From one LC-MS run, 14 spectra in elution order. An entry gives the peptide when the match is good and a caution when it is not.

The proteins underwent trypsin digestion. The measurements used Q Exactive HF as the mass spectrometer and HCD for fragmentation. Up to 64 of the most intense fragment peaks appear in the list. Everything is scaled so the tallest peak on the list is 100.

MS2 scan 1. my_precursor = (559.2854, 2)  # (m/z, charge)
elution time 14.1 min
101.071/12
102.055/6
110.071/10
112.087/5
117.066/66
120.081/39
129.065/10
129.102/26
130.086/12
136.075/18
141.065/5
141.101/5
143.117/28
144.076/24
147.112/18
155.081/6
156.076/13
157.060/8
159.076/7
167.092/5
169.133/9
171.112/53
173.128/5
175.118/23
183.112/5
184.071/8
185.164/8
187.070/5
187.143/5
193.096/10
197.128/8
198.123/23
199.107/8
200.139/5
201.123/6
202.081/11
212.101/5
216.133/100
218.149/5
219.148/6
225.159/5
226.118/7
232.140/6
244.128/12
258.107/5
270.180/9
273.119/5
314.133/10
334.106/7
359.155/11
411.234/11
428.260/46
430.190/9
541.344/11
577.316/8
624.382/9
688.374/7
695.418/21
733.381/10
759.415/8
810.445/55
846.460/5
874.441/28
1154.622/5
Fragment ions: {"y1 +R": 175.118, "y2 +G": 232.140, "y4 +PV": 428.260, "y5 +I": 541.344, "y6 +M[+15.9949]": 688.374, "y7 +A": 759.415, "y8 +D": 874.441, "b2 +[+57.0215]-SV": 244.128, "b3 +D": 359.155, "b4 +A": 430.190, "y4-NH3": 411.234, "y6-CH4SO": 624.382, "y7-CH4SO": 695.418, "y8-CH4SO": 810.445, "b2-H2O": 226.118, "a1": 117.066, "a2": 216.133, "DAM[+15.9949] internal": 334.106, "immonium R-NH3": 112.087}
ID: [+57.0215]-SVDAM[+15.9949]IPVGR
Confidence in the match: 70%
Measured neutral mass: 1116.556 Da

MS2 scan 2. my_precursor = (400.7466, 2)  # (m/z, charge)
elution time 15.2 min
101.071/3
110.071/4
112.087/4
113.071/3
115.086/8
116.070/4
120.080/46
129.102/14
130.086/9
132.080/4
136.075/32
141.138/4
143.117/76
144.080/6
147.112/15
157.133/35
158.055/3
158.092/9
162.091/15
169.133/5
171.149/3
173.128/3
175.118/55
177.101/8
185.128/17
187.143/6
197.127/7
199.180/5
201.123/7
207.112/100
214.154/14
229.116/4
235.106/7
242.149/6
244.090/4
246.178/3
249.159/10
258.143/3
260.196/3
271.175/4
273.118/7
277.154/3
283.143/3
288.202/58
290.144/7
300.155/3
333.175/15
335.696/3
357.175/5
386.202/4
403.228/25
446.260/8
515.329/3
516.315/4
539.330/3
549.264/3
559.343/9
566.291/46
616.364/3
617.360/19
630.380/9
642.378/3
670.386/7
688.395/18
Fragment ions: {"y1 +K": 147.112, "y3 +GE": 333.175, "y4 +I": 446.260, "y5 +L": 559.343, "y6 +A": 630.380, "b2 +[+57.0215]-LA": 242.149, "y1-H2O": 129.102, "y1-NH3": 130.086, "y2-H2O": 258.143, "a1": 143.117, "a2": 214.154, "IGE internal": 300.155}
ID: [+57.0215]-LALIGEK
Confidence in the match: 70%
Measured neutral mass: 799.479 Da

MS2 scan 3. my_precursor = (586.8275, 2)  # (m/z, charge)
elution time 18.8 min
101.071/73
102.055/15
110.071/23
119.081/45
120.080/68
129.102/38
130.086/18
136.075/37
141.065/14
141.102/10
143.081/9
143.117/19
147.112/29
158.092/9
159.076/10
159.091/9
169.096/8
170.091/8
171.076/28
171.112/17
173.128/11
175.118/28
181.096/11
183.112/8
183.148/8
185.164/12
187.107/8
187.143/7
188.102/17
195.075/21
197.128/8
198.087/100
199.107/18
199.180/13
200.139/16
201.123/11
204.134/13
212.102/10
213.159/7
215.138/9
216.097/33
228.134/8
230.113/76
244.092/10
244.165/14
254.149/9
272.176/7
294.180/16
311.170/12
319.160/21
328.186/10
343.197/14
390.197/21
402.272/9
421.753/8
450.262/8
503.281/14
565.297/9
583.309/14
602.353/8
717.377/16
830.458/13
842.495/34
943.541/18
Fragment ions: {"y1 +K": 147.112, "y2 +D[+57.0215]": 319.160, "y3 +A": 390.197, "y4 +I": 503.281, "y5 +V": 602.353, "y6 +D": 717.377, "y7 +I": 830.458, "y8 +L": 943.541, "b2 +TQ": 230.113, "b3 +L": 343.197, "y1-H2O": 129.102, "y1-NH3": 130.086, "b2-H2O": 212.102, "IDV internal": 328.186, "immonium Q": 101.071}
ID: TQLIDVIAD[+57.0215]K
Confidence in the match: 75%
Measured neutral mass: 1171.640 Da

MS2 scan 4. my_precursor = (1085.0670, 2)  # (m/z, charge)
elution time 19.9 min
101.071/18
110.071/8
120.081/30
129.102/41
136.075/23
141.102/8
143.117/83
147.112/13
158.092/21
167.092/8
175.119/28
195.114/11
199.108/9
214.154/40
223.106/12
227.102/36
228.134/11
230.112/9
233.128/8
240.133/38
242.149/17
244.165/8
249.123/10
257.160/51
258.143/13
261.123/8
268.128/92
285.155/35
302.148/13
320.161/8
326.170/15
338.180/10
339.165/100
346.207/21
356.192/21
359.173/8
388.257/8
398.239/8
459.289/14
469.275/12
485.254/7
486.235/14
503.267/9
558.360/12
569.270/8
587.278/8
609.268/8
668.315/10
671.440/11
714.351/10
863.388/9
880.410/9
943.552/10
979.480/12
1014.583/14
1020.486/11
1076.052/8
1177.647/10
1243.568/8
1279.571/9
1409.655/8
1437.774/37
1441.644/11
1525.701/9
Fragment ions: no assignments
ID: unidentified
Measured neutral mass: 2168.119 Da

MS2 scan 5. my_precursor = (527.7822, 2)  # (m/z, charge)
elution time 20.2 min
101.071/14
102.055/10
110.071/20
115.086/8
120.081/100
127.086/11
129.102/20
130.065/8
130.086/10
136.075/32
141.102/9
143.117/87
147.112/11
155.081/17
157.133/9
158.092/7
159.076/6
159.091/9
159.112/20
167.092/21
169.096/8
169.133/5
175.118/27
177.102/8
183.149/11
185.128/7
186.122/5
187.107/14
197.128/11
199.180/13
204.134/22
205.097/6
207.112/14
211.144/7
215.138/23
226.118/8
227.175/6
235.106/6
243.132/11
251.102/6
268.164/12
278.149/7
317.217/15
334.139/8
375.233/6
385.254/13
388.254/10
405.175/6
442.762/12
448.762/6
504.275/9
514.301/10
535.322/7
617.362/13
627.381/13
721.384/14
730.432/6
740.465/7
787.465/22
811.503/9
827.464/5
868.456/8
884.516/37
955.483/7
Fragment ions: no assignments
ID: unknown
Measured neutral mass: 1053.550 Da

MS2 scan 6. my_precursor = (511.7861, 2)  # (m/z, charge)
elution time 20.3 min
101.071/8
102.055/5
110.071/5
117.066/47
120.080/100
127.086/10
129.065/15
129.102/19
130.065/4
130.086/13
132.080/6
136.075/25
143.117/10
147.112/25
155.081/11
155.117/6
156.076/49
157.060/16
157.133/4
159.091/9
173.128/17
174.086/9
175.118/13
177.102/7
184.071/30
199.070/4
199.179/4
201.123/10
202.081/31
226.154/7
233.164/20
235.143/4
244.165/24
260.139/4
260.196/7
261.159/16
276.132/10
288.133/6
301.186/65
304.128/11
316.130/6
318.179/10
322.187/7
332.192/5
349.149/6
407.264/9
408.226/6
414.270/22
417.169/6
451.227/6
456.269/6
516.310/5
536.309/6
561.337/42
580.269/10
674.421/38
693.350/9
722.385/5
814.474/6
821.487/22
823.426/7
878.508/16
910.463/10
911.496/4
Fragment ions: {"y1 +K": 147.112, "y2 +P": 244.165, "y3 +G": 301.186, "y4 +I": 414.270, "y5 +F": 561.337, "y6 +I": 674.421, "y7 +F": 821.487, "y8 +G": 878.508, "b2 +[+57.0215]-SG": 202.081, "b3 +F": 349.149, "b6 +IFI": 722.385, "y1-H2O": 129.102, "y1-NH3": 130.086, "y2-H2O": 226.154, "b2-H2O": 184.071, "a1": 117.066, "a2": 174.086, "GP-CO internal": 127.086, "GP internal": 155.081, "FI-CO internal": 233.164, "FI internal": 261.159, "GFI internal": 318.179, "FIF internal": 408.226, "immonium F": 120.080}
ID: [+57.0215]-SGFIFIGPK
Confidence in the match: 85%
Formula: C50H75N11O12
Measured neutral mass: 1021.558 Da

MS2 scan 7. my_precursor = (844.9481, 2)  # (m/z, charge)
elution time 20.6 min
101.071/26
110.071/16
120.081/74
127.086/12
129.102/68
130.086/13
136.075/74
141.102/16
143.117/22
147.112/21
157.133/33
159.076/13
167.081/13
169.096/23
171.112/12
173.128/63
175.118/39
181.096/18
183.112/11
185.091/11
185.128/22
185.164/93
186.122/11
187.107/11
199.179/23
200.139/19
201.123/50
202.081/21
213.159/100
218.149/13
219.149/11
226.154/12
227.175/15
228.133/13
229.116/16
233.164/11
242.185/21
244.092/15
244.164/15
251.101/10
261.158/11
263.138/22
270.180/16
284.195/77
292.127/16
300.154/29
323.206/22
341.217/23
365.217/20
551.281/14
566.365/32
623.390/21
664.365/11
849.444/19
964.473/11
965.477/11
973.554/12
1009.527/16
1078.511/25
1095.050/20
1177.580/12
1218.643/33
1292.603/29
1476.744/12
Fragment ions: {"y1 +K": 147.112, "y2 +A": 218.149, "y3 +F": 365.217, "y4 +E[+57.0215]": 551.281, "y5 +L": 664.365, "y7 +GQ": 849.444, "y8 +D": 964.473, "y9 +N": 1078.511, "y10 +V": 1177.580, "y11 +D": 1292.603, "b2 +VI": 213.159, "b3 +A": 284.195, "y1-H2O": 129.102, "y1-NH3": 130.086, "y2-H2O": 200.139, "y2-NH3": 201.123, "a2": 185.164, "AID internal": 300.154, "immonium Q": 101.071, "immonium F": 120.081, "y8+i": 965.477}
ID: VIAIDVNDGQLE[+57.0215]FAK
Confidence in the match: 90%
Formula: C75H121N19O25
Measured neutral mass: 1687.882 Da

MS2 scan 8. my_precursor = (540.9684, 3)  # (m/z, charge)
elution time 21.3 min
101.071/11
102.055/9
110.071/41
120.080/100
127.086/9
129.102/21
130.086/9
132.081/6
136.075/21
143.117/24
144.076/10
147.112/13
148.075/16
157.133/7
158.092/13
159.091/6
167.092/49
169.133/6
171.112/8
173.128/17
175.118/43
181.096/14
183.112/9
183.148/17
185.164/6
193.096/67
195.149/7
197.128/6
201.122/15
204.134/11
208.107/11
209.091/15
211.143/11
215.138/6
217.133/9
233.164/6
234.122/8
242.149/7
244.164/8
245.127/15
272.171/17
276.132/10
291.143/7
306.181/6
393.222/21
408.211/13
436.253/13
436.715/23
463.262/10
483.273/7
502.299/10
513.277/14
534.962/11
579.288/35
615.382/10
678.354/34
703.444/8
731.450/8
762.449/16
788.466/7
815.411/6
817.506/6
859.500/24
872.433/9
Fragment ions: no assignments
ID: unknown
Measured neutral mass: 1619.883 Da

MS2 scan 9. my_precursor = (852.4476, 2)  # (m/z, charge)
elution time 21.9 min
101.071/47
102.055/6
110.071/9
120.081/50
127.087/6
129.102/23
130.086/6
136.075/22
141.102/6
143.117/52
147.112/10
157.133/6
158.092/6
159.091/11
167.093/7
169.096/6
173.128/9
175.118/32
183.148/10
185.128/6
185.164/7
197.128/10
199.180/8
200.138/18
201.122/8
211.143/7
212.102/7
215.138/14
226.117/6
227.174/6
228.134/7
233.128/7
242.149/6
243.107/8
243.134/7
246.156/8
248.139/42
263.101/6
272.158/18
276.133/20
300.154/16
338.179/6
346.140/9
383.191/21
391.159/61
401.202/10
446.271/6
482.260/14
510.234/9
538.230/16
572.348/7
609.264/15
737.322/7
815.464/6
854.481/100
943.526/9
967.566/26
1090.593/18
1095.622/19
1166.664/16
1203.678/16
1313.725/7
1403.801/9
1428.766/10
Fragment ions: {"y1 +R": 175.118, "y2 +A": 246.156, "y6": 572.348, "y9 +PNA": 854.481, "y10 +L": 967.566, "y11 +Q": 1095.622, "y12 +A": 1166.664, "y13 +F": 1313.725, "y14 +D": 1428.766, "b2 +[+57.0215]-AF": 276.133, "b3 +D": 391.159, "b4 +F": 538.230, "b5 +A": 609.264, "b6 +Q": 737.322, "y1-NH3": 158.092, "a1": 101.071, "a2": 248.139, "a4": 510.234, "LA-CO internal": 157.133, "LP-CO internal": 183.148, "LA internal": 185.128, "LP internal": 211.143, "PN internal": 212.102, "AGV internal": 228.134, "QL internal": 242.149, "NAG internal": 243.107, "FD internal": 263.101, "immonium F": 120.081}
ID: [+57.0215]-AFDFAQLPNAGVGLAR
Confidence in the match: 75%
Measured neutral mass: 1702.881 Da

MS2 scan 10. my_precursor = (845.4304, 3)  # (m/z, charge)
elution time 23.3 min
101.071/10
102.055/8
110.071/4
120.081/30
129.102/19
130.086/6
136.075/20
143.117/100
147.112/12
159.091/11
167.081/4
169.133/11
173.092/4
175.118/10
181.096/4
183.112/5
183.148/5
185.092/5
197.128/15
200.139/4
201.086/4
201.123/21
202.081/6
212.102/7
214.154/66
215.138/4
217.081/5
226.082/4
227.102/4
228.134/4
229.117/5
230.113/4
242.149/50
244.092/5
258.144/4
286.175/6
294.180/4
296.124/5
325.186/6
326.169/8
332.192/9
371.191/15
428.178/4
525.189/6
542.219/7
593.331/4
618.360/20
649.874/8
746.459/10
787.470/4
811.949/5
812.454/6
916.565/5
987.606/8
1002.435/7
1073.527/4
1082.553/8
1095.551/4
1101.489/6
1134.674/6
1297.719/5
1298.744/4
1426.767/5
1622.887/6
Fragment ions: {"y1 +K": 147.112, "y2 +F": 294.180, "y5 +PNL": 618.360, "y6 +K": 746.459, "y8 +AV": 916.565, "y11 +YFA": 1297.719, "y12 +E": 1426.767, "y14 +PV": 1622.887, "y14²⁺": 811.949, "y19²⁺": 1082.553, "b2 +[+57.0215]-LA": 242.149, "b3 +E": 371.191, "y1-H2O": 129.102, "y1-NH3": 130.086, "a1": 143.117, "a2": 214.154, "PS-H2O internal": 167.081, "PV-CO internal": 169.133, "AE-CO internal": 173.092, "PS internal": 185.092, "PV internal": 197.128, "NL-CO internal": 200.139, "AE internal": 201.086, "VE-CO internal": 201.123, "NP internal": 212.102, "SE internal": 217.081, "EN-H2O internal": 226.082, "EP internal": 227.102, "NL internal": 228.134, "VE internal": 229.117, "EN internal": 244.092, "PNL internal": 325.186, "PVE internal": 326.169, "PSEN internal": 428.178, "PSENN internal": 542.219, "immonium E": 102.055, "immonium F": 120.081, "immonium Y": 136.075, "y14²⁺+i": 812.454}
ID: [+57.0215]-LAEPSENNPVEYFAAVKPNLFK
Confidence in the match: 70%
Measured neutral mass: 2533.269 Da

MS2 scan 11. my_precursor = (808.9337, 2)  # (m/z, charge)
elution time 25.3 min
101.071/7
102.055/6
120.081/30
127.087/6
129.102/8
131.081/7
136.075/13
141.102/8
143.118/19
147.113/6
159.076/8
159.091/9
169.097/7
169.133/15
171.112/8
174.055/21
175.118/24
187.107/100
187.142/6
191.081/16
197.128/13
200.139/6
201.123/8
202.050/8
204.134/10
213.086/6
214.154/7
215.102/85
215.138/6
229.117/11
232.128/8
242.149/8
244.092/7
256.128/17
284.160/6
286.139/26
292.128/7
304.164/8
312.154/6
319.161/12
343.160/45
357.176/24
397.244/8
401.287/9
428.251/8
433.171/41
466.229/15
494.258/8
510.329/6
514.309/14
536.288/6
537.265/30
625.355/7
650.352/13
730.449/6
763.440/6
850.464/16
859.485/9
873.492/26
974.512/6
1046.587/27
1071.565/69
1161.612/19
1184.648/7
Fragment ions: {"y1 +K": 147.113, "y2 +D[+57.0215]": 319.161, "y3 +F": 466.229, "y4 +A": 537.265, "y5 +I": 650.352, "y6 +L": 763.440, "y7 +S": 850.464, "y9 +PV": 1046.587, "y10 +D": 1161.612, "b2 +DV": 215.102, "b3 +A": 286.139, "b4 +G": 343.160, "y1-H2O": 129.102, "a2": 187.107, "VA-CO internal": 143.118, "PV-CO internal": 169.133, "VA internal": 171.112, "PV internal": 197.128, "SL internal": 201.123, "DP internal": 213.086, "ID internal": 229.117, "AGI internal": 242.149, "PVS internal": 284.160, "DPV internal": 312.154, "AGID internal": 357.176, "PVSL internal": 397.244, "PVSLI internal": 510.329, "immonium F": 120.081}
ID: DVAGIDPVSLIAFD[+57.0215]K
Confidence in the match: 35%
Measured neutral mass: 1615.853 Da

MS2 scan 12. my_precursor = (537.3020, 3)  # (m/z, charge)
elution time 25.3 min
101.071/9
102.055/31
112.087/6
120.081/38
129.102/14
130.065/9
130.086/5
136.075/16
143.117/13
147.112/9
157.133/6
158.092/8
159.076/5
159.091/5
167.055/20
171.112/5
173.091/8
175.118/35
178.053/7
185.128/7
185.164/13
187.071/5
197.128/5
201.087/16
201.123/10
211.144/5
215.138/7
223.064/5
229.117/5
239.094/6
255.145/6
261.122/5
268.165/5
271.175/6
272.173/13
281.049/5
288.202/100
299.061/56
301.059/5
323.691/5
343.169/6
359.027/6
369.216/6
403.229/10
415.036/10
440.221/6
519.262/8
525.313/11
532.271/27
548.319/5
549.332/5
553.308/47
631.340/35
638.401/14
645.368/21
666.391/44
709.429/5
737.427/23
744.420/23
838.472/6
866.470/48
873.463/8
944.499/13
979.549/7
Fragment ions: {"y1 +R": 175.118, "y2 +I": 288.202, "y3 +D": 403.229, "y4 +E": 532.271, "y5 +V": 631.340, "y6 +L": 744.420, "y7 +E": 873.463, "y8 +A": 944.499, "b2 +[+57.0215]-RE": 343.169, "b3 +P": 440.221, "b4 +L": 553.308, "b5 +L": 666.391, "b6 +A": 737.427, "b6²⁺": 369.216, "b7 +E": 866.470, "b8 +L": 979.549, "y1-NH3": 158.092, "y2-NH3": 271.175, "a4": 525.313, "a6": 709.429, "a7": 838.472, "LA-CO internal": 157.133, "AE-CO internal": 173.091, "LA internal": 185.128, "AE internal": 201.087, "VE-CO internal": 201.123, "PL internal": 211.144, "VE internal": 229.117, "immonium E": 102.055, "immonium R-NH3": 112.087}
ID: [+57.0215]-REPLLAELVEDIR
Confidence in the match: 65%
Competing matches: RE[+57.0215]PLLAELVEDIR, 5%
Measured neutral mass: 1608.884 Da

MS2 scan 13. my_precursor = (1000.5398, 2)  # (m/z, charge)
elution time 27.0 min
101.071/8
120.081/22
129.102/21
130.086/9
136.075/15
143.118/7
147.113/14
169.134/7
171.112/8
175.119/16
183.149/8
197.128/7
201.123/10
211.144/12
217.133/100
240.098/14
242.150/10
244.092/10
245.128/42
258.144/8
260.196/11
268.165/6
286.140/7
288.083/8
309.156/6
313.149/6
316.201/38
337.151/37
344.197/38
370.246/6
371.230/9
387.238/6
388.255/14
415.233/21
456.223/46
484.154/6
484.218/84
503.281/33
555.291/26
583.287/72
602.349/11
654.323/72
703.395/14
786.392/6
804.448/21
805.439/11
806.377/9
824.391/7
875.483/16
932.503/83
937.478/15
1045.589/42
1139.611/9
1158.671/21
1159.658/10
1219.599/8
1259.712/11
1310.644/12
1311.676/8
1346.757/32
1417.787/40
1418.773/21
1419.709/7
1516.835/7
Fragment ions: {"y1 +K": 147.113, "y2 +L": 260.196, "y3 +Q": 388.255, "y4 +D": 503.281, "y5 +V": 602.349, "y6 +T": 703.395, "y7 +T": 804.448, "y8 +A": 875.483, "y9 +G": 932.503, "y10 +L": 1045.589, "y11 +L": 1158.671, "y12 +T": 1259.712, "y13 +S": 1346.757, "y14 +A": 1417.787, "b2 +QQ[-17.0265]": 240.098, "b3 +P": 337.151, "b4 +F": 484.218, "b5 +V": 583.287, "b6 +A": 654.323, "y1-H2O": 129.102, "y1-NH3": 130.086, "y3-H2O": 370.246, "y3-NH3": 371.230, "b8-H2O": 824.391, "b9-H2O": 937.478, "a1": 101.071, "a3": 309.156, "a4": 456.223, "a5": 555.291, "VA-CO internal": 143.118, "VA internal": 171.112, "TV internal": 201.123, "PF-CO internal": 217.133, "QL internal": 242.150, "DQ internal": 244.092, "PF internal": 245.128, "VAS internal": 258.144, "PFV internal": 344.197, "PFVA internal": 415.233, "immonium F": 120.081}
ID: QQ[-17.0265]PFVASTLLGATTVDQLK
Confidence in the match: 35%
Competing matches: Q[-17.0265]QPFVASTLLGATTVDQLK, 35%
Measured neutral mass: 1999.065 Da

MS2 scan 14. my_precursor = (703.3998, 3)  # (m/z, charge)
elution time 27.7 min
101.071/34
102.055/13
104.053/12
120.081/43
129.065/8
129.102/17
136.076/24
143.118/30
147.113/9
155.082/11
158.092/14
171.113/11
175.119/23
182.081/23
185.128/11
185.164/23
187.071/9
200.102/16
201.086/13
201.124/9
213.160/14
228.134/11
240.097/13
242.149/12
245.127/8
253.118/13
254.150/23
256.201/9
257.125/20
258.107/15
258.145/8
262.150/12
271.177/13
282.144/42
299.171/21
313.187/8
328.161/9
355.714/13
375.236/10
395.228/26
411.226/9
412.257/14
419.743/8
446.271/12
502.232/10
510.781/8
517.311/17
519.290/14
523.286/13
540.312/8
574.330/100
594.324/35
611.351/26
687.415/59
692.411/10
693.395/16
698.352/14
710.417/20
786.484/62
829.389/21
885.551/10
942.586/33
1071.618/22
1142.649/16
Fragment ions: {"y1 +R": 175.119, "y2 +S": 262.150, "y3 +L": 375.236, "y4 +A": 446.271, "y5 +A": 517.311, "y6 +G": 574.330, "y7 +L": 687.415, "y8 +V": 786.484, "y9 +V": 885.551, "y10 +G": 942.586, "y11 +E": 1071.618, "y12 +A": 1142.649, "b2 +[+57.0215]-QL": 299.171, "b3 +I": 412.257, "b4 +Q": 540.312, "b5 +A": 611.351, "b6 +V": 710.417, "y2-NH3": 245.127, "b2-NH3": 282.144, "b3-NH3": 395.228, "b4-NH3": 523.286, "b5-NH3": 594.324, "b6-H2O": 692.411, "b6-NH3": 693.395, "a1": 158.092, "a2": 271.177, "GA internal": 129.065, "AV-CO internal": 143.118, "AV internal": 171.113, "AL internal": 185.128, "VL-CO internal": 185.164, "EG internal": 187.071, "QA internal": 200.102, "AE internal": 201.086, "LS internal": 201.124, "VL internal": 213.160, "VQ internal": 228.134, "AEG-H2O internal": 240.097, "IQ internal": 242.149, "QQ internal": 257.125, "AEG internal": 258.107, "IQA internal": 313.187, "QQA internal": 328.161, "immonium Q": 101.071, "immonium E": 102.055}
ID: [+57.0215]-QLIQAVQQAEGVVLGAALSR
Confidence in the match: 45%
Measured neutral mass: 2107.178 Da